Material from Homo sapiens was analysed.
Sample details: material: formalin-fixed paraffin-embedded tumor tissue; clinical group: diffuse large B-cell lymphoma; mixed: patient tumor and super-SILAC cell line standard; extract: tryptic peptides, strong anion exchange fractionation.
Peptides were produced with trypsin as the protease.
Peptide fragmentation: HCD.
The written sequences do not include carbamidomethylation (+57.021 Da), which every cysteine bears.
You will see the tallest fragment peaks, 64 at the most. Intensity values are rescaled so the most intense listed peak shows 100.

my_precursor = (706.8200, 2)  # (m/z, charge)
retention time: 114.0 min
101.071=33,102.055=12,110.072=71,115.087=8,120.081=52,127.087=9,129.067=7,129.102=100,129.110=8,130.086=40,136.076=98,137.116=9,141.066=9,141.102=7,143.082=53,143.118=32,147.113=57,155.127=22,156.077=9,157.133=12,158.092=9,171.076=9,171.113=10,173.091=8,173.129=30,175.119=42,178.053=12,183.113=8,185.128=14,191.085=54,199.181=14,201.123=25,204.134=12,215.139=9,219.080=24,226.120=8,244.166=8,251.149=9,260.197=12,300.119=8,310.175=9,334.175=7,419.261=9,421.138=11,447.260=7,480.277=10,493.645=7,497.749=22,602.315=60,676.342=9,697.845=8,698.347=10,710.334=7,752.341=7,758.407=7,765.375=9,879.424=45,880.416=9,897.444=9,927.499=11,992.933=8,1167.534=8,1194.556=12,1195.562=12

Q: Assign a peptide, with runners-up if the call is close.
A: SMDSINYPSDVGK
Conf.: 99%

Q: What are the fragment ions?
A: 129.102 -> y1-H2O; 130.086 -> y1-NH3; 136.076 -> imm(Y); 147.113 -> y1; 191.085 -> a2; 204.134 -> y2; 219.080 -> b2; 300.119 -> int(PSD); 421.138 -> b4; 602.315 -> y6; 765.375 -> y7; 879.424 -> y8; 1194.556 -> y11; 1195.562 -> y11 M+1

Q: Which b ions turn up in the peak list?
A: b2 and b4.

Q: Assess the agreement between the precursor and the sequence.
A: Since the calculated m/z is 706.8217, the error works out to -2.5 ppm.

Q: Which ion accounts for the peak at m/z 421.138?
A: The ion b4 gives the peak at m/z 421.138; it corresponds to the first 4 residues (SMDS), charge 1+.

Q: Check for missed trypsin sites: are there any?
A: Zero missed sites.